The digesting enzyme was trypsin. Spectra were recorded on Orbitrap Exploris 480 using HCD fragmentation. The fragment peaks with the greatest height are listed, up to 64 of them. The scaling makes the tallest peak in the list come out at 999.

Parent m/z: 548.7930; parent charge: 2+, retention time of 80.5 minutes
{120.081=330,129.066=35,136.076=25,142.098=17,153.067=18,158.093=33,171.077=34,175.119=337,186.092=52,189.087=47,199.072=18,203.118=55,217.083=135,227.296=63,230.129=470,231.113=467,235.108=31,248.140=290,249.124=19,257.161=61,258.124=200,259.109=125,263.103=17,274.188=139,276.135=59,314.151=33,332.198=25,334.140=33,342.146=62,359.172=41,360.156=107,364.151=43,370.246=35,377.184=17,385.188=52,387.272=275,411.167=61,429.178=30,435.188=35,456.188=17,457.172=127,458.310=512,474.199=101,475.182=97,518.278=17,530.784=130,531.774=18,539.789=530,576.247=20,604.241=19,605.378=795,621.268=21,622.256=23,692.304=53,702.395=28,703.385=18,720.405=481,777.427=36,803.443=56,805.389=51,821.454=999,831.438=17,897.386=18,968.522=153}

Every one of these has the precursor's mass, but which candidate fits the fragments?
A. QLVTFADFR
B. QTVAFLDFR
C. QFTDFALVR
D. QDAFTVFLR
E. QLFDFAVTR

Chosen: C (QFTDFALVR). The b and y ion matches total 2 for A, 2 for B, 10 for C, 2 for D and 2 for E.

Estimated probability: 0.99
Assignments: 175.119 -> y1; 274.188 -> y2; 387.272 -> y3; 458.310 -> y4; 605.378 -> y5; 720.405 -> y6; 821.454 -> y7; 968.522 -> y8; 276.135 -> b2; 377.184 -> b3; 158.093 -> y1-NH3; 257.161 -> y2-NH3; 370.246 -> y3-NH3; 702.395 -> y6-H2O; 703.385 -> y6-NH3; 803.443 -> y7-H2O; 258.124 -> b2-H2O; 259.109 -> b2-NH3; 359.172 -> b3-H2O; 360.156 -> b3-NH3; 474.199 -> b4-H2O; 475.182 -> b4-NH3; 621.268 -> b5-H2O; 622.256 -> b5-NH3; 692.304 -> b6-H2O; 805.389 -> b7-H2O; 248.140 -> a2; 539.789 -> parent-H2O(2+); 189.087 -> internal TD-CO; 199.072 -> internal TD-H2O; 217.083 -> internal TD; 231.113 -> internal FT-H2O; 235.108 -> internal DF-CO; 249.124 -> internal FT; 263.103 -> internal DF; 332.198 -> internal FAL; 334.140 -> internal DFA; 364.151 -> internal FTD; 435.188 -> internal TDFA; 120.081 -> immonium F